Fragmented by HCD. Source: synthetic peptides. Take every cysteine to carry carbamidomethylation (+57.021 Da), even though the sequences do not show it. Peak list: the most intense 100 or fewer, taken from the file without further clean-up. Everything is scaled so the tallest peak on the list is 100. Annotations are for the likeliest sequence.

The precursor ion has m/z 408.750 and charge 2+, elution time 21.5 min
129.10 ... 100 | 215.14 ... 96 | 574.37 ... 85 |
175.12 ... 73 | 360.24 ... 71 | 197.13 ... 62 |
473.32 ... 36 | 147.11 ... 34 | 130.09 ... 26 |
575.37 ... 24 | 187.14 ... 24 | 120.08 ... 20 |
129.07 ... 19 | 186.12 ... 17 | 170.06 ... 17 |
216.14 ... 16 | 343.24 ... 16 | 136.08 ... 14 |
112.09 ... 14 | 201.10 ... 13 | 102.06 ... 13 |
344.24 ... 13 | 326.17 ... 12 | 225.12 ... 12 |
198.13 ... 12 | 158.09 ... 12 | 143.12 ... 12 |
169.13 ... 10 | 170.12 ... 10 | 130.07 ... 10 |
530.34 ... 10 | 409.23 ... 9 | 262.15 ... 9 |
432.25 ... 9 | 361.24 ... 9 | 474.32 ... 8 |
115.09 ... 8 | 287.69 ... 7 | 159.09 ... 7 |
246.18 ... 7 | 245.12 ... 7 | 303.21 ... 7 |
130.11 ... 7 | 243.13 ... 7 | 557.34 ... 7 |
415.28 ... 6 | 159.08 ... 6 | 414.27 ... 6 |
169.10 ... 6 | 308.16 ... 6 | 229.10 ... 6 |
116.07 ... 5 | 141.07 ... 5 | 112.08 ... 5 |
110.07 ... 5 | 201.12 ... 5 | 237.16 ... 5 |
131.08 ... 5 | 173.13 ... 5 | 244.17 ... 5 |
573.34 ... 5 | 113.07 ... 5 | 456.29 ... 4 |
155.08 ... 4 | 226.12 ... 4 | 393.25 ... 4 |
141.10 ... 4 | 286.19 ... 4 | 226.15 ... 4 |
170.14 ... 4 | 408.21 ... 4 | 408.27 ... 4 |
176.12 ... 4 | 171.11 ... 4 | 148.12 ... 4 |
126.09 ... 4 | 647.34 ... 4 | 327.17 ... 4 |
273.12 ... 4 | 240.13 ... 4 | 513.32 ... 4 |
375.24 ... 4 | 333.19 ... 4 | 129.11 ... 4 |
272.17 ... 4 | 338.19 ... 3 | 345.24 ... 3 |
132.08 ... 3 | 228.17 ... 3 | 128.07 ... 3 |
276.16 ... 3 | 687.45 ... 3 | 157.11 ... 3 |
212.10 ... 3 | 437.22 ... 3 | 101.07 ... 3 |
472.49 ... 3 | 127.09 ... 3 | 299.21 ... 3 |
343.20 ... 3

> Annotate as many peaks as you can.
  175.12 y1
  303.21 y2
  360.24 y3
  473.32 y4
  237.16 y4(2+)
  574.37 y5
  287.69 y5(2+)
  687.45 y6
  243.13 b2
  157.11 y1-H2O
  158.09 y1-NH3
  286.19 y2-NH3
  456.29 y4-NH3
  557.34 y5-NH3
  225.12 b2-H2O
  326.17 b3-H2O
  102.06 a1
  215.14 a2
  299.21 internal LGK
  112.09 Imm-R-NH3
  129.11 Imm-R
  176.12 y1 13C
  216.14 a2 13C
  361.24 y3 13C
  474.32 y4 13C
  575.37 y5 13C

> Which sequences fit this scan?
EITLGKR - very high, 99%

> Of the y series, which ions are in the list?
y1, y2, y3, y4, y5 and y6.

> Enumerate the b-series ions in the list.
b2.